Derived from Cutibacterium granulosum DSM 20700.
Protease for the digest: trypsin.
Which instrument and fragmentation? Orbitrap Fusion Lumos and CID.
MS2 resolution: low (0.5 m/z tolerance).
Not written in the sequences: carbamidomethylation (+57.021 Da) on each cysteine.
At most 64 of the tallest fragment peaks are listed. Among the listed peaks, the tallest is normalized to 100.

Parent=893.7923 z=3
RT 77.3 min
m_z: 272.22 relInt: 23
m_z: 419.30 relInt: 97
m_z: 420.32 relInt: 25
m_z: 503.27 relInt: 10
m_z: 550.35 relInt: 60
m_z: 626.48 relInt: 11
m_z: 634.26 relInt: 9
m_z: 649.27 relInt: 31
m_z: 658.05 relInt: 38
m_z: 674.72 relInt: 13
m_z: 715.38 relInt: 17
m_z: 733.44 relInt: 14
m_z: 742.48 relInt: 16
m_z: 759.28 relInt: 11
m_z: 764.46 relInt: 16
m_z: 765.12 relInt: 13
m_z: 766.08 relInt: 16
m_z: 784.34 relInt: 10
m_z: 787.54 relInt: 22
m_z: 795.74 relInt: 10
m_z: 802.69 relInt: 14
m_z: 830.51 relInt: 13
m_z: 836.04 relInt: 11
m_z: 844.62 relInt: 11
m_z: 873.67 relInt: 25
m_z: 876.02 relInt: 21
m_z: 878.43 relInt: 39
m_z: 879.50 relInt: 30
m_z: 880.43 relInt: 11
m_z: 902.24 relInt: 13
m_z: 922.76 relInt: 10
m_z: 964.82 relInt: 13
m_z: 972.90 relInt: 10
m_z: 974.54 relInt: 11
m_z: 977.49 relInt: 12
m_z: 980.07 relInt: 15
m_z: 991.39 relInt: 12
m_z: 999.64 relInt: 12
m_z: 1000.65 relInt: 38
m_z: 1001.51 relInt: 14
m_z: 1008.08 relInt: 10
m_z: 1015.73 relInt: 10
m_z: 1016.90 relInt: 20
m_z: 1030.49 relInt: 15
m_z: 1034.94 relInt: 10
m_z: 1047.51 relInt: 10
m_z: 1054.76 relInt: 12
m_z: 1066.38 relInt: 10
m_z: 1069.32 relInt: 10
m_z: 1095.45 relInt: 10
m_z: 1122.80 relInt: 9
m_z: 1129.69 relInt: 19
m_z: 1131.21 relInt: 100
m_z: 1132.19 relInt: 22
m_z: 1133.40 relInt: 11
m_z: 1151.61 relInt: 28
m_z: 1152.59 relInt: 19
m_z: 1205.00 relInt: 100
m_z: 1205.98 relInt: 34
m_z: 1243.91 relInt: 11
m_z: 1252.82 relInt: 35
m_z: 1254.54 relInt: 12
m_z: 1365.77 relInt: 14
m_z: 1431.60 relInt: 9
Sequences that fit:
1) VGRPGQGMTVALFITCINDVMFPR - 0.90
Elemental formula: C118H191N33O32S3
Precursor error: +2.1 ppm
Share of listed intensity explained: 49%
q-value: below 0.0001
Observed mass: 2678.355 Da
Explained peaks: y2 at 272.22; y3 at 419.30; y3+i at 420.32; y4 at 550.35; y5 at 649.27; b13²⁺ at 658.05; y6 at 764.46; b15²⁺ at 765.12; b16-H2O²⁺ or y22-H2O³⁺ at 836.04; y7 at 878.43; y8-NH3 at 974.54; b21²⁺ at 1131.21; y9 at 1151.61; y9+i at 1152.59; b22²⁺ at 1205.00; y10 at 1252.82; y11 at 1365.77